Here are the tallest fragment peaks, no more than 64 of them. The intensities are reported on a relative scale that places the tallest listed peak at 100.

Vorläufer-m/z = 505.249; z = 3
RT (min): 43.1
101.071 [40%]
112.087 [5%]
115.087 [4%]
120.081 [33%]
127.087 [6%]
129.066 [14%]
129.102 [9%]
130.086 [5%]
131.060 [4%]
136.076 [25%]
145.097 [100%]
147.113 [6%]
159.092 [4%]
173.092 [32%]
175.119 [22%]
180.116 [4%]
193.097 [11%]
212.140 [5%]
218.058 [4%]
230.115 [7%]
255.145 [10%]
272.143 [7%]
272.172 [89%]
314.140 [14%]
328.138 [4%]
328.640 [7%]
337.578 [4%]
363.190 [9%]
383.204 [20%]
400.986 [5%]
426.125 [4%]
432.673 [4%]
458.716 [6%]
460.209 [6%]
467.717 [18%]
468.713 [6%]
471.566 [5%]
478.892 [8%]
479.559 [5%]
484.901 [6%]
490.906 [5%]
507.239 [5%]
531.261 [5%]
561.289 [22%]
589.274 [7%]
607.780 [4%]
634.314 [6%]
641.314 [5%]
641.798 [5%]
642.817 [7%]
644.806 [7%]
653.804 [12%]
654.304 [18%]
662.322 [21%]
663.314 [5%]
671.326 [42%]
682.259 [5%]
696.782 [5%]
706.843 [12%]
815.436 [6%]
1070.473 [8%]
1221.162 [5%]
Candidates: no confident match
Measured neutral mass: 1512.725 Da

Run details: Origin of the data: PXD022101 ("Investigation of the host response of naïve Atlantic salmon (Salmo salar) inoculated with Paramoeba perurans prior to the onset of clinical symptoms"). The sample was obtained from Salmo salar. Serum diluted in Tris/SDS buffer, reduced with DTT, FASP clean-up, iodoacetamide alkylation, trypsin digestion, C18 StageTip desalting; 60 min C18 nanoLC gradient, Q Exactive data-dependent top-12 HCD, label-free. The sample was digested using trypsin. Fragmentation was carried out by HCD, with Q Exactive as the instrument.